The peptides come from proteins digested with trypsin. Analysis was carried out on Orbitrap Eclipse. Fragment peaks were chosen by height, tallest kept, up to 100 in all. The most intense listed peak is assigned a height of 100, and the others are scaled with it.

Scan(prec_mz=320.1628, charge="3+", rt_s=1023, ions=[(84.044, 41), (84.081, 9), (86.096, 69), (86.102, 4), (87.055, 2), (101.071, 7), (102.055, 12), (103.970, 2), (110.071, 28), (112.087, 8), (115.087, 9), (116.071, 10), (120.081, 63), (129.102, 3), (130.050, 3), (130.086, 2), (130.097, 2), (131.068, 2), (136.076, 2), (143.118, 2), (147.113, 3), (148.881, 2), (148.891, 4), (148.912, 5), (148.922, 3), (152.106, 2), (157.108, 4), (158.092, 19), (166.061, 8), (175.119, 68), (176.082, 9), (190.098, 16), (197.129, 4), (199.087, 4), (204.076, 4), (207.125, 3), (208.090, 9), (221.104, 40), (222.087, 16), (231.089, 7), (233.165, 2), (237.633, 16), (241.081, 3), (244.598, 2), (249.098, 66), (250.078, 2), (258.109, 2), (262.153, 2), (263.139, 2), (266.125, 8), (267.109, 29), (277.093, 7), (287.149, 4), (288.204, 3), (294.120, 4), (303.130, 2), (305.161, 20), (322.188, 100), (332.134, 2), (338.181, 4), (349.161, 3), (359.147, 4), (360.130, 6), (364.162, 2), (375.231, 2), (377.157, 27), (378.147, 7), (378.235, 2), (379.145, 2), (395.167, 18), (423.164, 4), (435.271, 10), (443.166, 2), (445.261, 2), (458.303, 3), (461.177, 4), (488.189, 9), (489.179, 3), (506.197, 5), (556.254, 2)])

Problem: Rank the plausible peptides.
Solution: EHQELFR, high

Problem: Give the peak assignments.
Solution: 322.19 [y2], 86.10 [imm(L/I)], 175.12 [y1], 249.10 [b2-H2O], 120.08 [imm(F)], 84.04 [imm(E-H2O)], 267.11 [b2], 110.07 [imm(H)], 377.16 [b3-H2O], 305.16 [y2-NH3], 158.09 [y1-NH3], 395.17 [b3], 102.06 [a1], 435.27 [y3], 266.13 [HQ internal], 112.09 [imm(R-NH3)], 101.07 [imm(Q)], 506.20 [b4-H2O], 157.11 [y1-H2O], 258.11 [QE internal]

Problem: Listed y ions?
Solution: y1, y2 and y3.

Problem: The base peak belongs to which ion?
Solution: Identity of m/z 322.188: y2 - the last 2 residues (FR), charge 1+.

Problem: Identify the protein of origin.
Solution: Citrate synthase (TGME49_268890, S8GIJ1), residues 342 to 348.